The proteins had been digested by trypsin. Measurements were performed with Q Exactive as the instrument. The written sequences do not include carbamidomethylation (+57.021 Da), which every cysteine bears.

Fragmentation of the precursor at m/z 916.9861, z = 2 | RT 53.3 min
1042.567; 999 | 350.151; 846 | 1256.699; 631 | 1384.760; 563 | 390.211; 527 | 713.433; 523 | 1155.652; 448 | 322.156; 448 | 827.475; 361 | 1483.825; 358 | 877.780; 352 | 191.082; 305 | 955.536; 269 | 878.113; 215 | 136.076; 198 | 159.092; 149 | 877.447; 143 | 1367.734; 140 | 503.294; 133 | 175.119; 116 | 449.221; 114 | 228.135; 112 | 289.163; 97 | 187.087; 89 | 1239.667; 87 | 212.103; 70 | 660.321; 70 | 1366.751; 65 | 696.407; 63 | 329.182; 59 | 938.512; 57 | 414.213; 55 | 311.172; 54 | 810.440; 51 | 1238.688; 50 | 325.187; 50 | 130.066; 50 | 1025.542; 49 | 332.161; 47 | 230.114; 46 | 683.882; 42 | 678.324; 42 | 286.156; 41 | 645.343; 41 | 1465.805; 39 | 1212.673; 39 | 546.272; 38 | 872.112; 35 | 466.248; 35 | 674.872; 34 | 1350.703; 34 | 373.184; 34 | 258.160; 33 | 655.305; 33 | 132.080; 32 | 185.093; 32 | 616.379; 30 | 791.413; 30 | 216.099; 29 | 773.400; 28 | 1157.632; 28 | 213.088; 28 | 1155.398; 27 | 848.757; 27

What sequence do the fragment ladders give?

Converting the precursor at m/z 916.9861 (2+) to neutral mass gives 1831.958 Da.

Beginning at water plus a proton (19.018), read the y ions from the C-terminus:
y1 175.119: +156.101 = R
y2 289.163: +114.044 = N
y3 390.211: +101.048 = T
y4 503.294: +113.083 = L/I
y5 616.379: +113.085 = L/I
y6 713.433: +97.054 = P
y7 827.475: +114.042 = N
y8 955.536: +128.061 = Q
y9 1042.567: +87.031 = S
y10 1155.652: +113.085 = L/I
y11 1256.699: +101.047 = T
y12 1384.760: +128.061 = Q
y13 1483.825: +99.065 = V
From the last y ion up to MH+: 349.14 = perhaps W + Y (order unknown)

b series, read from the N-terminus, starting from a proton (1.007):
b2 350.151: +349.144 = perhaps W + Y (order unknown)
b3 449.221: +99.070 = V
b5 678.324: +229.103 = perhaps Q + T (order unknown)
b6 791.413: +113.089 = L/I

These singly charged ions give only part of the sequence: {349.144}VQTLSQNPLLTNR. Any L could be I.

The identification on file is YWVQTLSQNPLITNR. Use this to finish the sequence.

Gap 349.144 -> YW (349.143)
Its calculated mass is 1831.958 Da, and the precursor gives 1831.958.

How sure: 99%
Labelled peaks:
y9+	1042.57
b2+	350.15
y11+	1256.70
y12+	1384.76
y3+	390.21
y6+	713.43
y10+	1155.65
a2+	322.16
y7+	827.48
y13+	1483.83
y8+	955.54
Y immonium	136.08
W immonium	159.09
y12-NH3+	1367.73
y4+	503.29
y1+	175.12
b3+	449.22
int. VQ	228.14
y2+	289.16
y11-NH3+	1239.67
int. NP	212.10
b5-H2O+	660.32
y12-H2O+	1366.75
y6-NH3+	696.41
int. VQT	329.18
y8-NH3+	938.51
int. WVQ	414.21
int. VQT-H2O	311.17
y11-H2O+	1238.69
int. NPL	325.19
y9-NH3+	1025.54
int. QT	230.11
y12-H2O++	683.88
b5+	678.32
int. WV	286.16
y13-H2O+	1465.81
y3-NH3+	373.18
int. WV-CO	258.16
y5+	616.38
b6+	791.41
int. SQ	216.10
b6-H2O+	773.40